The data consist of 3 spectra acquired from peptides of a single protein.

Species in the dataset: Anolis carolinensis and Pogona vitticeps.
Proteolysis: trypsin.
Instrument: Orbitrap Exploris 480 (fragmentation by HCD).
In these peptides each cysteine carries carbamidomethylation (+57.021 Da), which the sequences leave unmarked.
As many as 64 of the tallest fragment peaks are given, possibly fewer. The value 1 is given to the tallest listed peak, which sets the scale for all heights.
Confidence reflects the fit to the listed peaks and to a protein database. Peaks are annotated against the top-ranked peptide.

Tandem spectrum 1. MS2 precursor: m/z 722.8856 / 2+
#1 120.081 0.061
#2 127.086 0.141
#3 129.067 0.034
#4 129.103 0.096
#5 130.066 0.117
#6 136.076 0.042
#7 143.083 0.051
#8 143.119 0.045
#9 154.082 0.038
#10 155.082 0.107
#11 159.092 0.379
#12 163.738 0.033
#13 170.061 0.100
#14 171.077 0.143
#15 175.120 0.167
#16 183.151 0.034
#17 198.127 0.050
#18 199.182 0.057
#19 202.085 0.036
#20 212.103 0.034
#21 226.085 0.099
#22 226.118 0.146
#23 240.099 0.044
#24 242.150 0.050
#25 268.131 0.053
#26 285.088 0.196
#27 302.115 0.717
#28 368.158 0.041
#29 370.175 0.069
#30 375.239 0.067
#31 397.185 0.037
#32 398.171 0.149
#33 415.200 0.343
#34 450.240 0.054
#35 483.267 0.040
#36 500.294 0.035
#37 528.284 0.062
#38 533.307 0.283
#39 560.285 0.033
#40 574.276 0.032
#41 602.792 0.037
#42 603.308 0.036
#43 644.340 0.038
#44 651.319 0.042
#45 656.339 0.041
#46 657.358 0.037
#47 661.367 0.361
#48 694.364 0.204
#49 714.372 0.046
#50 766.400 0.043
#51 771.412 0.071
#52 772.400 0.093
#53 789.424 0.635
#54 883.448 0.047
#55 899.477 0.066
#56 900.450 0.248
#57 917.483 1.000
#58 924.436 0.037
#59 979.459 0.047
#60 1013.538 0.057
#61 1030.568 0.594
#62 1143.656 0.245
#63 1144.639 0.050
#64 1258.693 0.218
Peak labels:
y1+ +R: 175.120
y3+ +TV: 375.239
y5+ +GT: 533.307
y6+ +Q: 661.367
y7+ +Q: 789.424
y8+ +Q: 917.483
y9+ +L: 1030.568
y10+ +L: 1143.656
y11+ +D: 1258.693
b2+ +WD: 302.115
b3+ +L: 415.200
b4+ +L: 528.284
b5+ +Q: 656.339
y6-NH3+: 644.340
y7-H2O+: 771.412
y7-NH3+: 772.400
y8-H2O+: 899.477
y8-NH3+: 900.450
y8-H2O++: 450.240
y9-NH3+: 1013.538
b3-H2O+: 397.185
b6-H2O+: 766.400
precursor-NH3++: 714.372
internal LQ: 242.150
imm(W): 159.092
Interpretation: WDLLQQQGTTVR
Chance of being right: 99%
Close rivals: n/a

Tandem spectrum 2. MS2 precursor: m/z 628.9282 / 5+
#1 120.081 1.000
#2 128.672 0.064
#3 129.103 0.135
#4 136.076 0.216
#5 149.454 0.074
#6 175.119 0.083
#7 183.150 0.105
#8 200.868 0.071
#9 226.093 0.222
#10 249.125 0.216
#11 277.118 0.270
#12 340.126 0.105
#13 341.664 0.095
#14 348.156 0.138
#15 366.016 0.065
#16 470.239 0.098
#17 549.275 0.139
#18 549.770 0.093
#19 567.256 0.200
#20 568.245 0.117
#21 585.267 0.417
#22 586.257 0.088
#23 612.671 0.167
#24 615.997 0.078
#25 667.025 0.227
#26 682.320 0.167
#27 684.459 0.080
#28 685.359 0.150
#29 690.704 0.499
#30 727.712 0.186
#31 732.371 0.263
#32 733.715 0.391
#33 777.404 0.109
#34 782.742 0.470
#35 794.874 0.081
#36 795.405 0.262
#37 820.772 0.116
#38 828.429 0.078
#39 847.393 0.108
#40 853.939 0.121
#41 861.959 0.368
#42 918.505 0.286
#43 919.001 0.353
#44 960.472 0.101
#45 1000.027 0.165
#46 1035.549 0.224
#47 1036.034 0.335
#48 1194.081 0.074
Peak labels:
y1+ +R: 175.119
y6+: 732.371
y7+ +D: 847.393
y8+ +L: 960.472
y9++ +H: 549.275
y14++: 861.959
y15++ +I: 918.505
y15+++: 612.671
y16++ +Y: 1000.027
y16+++: 667.025
y17++ +A: 1035.549
y17+++: 690.704
y18+++ +E: 733.715
y19+++ +F: 782.742
b4+: 470.239
b5+ +D: 585.267
b6+ +P: 682.320
b7+ +L: 795.405
b18+++: 727.712
b3-NH3+: 340.126
b5-H2O+: 567.256
b5-NH3+: 568.245
internal FE-CO: 249.125
internal FE: 277.118
internal FEA: 348.156
imm(F): 120.081
imm(Y): 136.076
y15++ M+1: 919.001
Interpretation: QNNIDPLFEAYINNLRKHLDNVTNER
Chance of being right: 99%
Close rivals: n/a

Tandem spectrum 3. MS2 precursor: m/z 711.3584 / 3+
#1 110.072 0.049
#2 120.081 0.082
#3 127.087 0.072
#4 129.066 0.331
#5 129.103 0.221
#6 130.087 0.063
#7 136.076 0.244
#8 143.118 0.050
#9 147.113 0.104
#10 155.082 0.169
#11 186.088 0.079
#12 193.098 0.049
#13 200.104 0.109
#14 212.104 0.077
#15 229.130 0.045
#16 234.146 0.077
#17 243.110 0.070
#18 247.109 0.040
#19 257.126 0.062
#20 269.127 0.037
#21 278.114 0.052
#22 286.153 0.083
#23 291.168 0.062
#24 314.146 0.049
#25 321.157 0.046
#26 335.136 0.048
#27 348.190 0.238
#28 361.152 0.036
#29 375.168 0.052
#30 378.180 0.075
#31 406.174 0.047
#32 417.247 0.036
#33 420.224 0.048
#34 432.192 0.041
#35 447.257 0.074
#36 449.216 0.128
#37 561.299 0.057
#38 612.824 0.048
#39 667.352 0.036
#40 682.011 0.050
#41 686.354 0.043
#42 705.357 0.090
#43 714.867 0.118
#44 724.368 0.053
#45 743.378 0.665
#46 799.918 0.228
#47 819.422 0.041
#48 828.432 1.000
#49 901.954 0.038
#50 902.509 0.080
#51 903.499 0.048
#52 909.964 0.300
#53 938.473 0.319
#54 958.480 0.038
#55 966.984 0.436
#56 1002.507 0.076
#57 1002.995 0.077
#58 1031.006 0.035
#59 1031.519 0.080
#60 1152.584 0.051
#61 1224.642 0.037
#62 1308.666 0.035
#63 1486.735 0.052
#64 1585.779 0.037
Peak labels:
y1+ +K: 147.113
y2+ +S: 234.146
y3+ +G: 291.168
y4+ +G: 348.190
y5+ +V: 447.257
y6+ +N: 561.299
y7+ +Y: 724.368
y12+: 1224.642
y12++: 612.824
y13++ +F: 686.354
y14++ +G: 714.867
y15++ +G: 743.378
y16++ +L: 799.918
y17++ +G: 828.432
y18++ +Y: 909.964
y19++ +G: 938.473
y20++ +G: 966.984
y21++ +A: 1002.507
y22++ +G: 1031.006
b2+ +AG: 129.066
b3+ +A: 200.104
b4+ +G: 257.126
b5+ +G: 314.146
y1-H2O+: 129.103
y1-NH3+: 130.087
y20-NH3++: 958.480
a4+: 229.130
a5+: 286.153
precursor-H2O+++: 705.357
internal GAG: 186.088
internal GAGG: 243.110
internal YN: 278.114
internal GGYG: 335.136
imm(F): 120.081
imm(Y): 136.076
Interpretation: AGAGGYGLGGFGSRSLYNVGGSK
Chance of being right: 99%
Close rivals: n/a

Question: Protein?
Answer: Keratin, type II cytoskeletal 6A-like (LOC110090296, A0A6J0VBD4, Pogona vitticeps).

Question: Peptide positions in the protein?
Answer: AGAGGYGLGGFGSRSLYNVGGSK (49-71), WDLLQQQGTTVR (210-221), QNNIDPLFEAYINNLRKHLDNVTNER (222-247).

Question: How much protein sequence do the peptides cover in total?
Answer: Residues covered: 61; residues in the protein: 607; coverage: 10%.